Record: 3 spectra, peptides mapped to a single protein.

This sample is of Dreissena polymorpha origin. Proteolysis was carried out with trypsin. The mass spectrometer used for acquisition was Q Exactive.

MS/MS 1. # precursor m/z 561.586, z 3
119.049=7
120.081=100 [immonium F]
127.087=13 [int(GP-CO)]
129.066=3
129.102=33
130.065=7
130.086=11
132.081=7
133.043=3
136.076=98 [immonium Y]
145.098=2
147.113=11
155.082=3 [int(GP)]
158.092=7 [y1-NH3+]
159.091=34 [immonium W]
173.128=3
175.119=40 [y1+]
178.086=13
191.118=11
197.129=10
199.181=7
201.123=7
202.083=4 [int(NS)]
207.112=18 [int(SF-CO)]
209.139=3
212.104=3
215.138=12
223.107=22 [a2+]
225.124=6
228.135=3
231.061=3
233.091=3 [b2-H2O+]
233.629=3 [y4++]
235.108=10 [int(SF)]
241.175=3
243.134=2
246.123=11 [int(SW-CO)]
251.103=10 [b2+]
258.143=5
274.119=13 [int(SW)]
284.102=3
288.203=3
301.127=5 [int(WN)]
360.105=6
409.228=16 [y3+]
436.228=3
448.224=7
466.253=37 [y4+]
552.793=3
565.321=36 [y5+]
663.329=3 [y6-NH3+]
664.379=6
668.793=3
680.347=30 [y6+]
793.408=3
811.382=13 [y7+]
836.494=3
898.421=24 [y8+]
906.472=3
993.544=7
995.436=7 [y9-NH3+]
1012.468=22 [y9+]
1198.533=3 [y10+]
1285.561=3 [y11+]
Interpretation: YSFSWNSMDVGPHR (99%)

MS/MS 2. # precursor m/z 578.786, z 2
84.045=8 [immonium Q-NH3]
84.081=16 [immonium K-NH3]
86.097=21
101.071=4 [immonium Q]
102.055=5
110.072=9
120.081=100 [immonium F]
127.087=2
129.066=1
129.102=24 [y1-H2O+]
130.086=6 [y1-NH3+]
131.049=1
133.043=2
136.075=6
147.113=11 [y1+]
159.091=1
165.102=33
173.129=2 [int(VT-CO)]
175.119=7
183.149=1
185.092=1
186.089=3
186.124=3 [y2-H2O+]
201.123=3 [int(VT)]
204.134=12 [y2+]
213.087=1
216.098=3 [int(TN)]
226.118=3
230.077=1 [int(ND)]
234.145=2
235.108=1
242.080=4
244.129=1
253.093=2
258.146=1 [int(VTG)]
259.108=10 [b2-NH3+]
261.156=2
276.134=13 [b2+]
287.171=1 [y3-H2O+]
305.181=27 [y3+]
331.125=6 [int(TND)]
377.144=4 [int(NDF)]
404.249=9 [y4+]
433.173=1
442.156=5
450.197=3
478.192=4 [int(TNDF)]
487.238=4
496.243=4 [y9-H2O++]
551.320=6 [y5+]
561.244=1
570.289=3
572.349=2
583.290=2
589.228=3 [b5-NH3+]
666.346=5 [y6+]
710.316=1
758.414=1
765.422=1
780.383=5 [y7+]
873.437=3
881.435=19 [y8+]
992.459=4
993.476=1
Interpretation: FQTNDFVTGK (99%)

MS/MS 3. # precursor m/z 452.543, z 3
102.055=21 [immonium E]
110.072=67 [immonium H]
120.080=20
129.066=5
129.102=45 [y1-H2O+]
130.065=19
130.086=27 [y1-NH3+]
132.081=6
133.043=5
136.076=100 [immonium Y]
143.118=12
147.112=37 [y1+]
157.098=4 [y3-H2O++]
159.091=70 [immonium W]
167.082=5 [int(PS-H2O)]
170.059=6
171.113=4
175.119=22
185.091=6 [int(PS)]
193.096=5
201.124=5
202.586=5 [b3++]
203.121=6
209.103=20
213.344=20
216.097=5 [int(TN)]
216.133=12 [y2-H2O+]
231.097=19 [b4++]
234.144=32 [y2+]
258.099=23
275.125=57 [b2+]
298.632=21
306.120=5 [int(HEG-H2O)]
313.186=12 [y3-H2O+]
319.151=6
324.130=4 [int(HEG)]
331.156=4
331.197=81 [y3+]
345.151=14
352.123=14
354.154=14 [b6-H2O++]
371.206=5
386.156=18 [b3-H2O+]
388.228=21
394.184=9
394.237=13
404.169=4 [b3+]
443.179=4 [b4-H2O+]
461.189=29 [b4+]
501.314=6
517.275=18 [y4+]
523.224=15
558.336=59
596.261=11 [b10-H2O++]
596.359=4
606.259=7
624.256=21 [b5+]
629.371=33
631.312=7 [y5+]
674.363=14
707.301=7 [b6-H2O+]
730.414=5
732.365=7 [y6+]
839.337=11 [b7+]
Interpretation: HHEGYTNWPSK (99%)
Likely also present: HAQGETTAGINVR [z=3] - 175.119 y1+, 209.103 b2+, 388.228 y3+, 394.184 b4+, 501.314 y4+, 523.224 b5+, 558.336 y5+, 629.371 y6+, 730.414 y7+

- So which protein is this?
  alpha-L-fucosidase (DPMN_005268, A0A9D4MPY1).

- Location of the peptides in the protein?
  HHEGYTNWPSK (110-120), YSFSWNSMDVGPHR (121-134), FQTNDFVTGK (174-183).

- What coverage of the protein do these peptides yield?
  The protein has 302 residues and they cover 35 of them (12%).